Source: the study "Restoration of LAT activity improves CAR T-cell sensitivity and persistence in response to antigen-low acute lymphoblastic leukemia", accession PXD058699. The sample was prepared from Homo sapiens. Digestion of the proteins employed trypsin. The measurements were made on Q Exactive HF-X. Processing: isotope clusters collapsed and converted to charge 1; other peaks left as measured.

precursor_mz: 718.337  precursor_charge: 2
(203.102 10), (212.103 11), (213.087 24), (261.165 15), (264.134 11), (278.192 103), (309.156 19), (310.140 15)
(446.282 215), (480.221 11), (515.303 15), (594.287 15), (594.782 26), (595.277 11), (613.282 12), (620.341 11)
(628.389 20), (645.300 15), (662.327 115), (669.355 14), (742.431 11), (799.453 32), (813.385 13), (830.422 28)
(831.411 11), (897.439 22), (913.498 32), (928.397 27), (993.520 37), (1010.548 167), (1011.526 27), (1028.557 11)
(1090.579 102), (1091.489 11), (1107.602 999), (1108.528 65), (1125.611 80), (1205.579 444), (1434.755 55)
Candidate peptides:
1. ETPPNGNLS(ph)PAPR(+6) - very high, 99%
Chemical formula: C51[13C]6H93N18O23P | Theoretical neutral mass: 1434.6600 Da | Explained intensity: 81% | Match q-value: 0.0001 | Protein's organism: Homo sapiens | Neutral mass: 1434.659 Da | Order taken from the database: E1-T2, P4-N5, G6-L8, P10-A11, P12-R13
Peaks accounted for:
1107.602 → y11-H3PO4
1205.579 → y11
446.282 → y4
1010.548 → y10-H3PO4
278.192 → y2
1108.528 → y10
799.453 → y8-H3PO4
913.498 → y9-H3PO4
594.782 → y11-NH3²⁺
213.087 → b2-H2O
897.439 → y8
628.389 → y6-H3PO4
309.156 → int PPN
515.303 → y5-H3PO4
645.300 → y12-NH3²⁺
261.165 → y2-NH3
310.140 → b3-H2O
594.287 → y11-H2O²⁺
669.355 → precursor-H3PO4²⁺
613.282 → y5
742.431 → y7-H3PO4
212.103 → int PN
595.277 → y5-H2O
480.221 → int PPNGN
203.102 → a2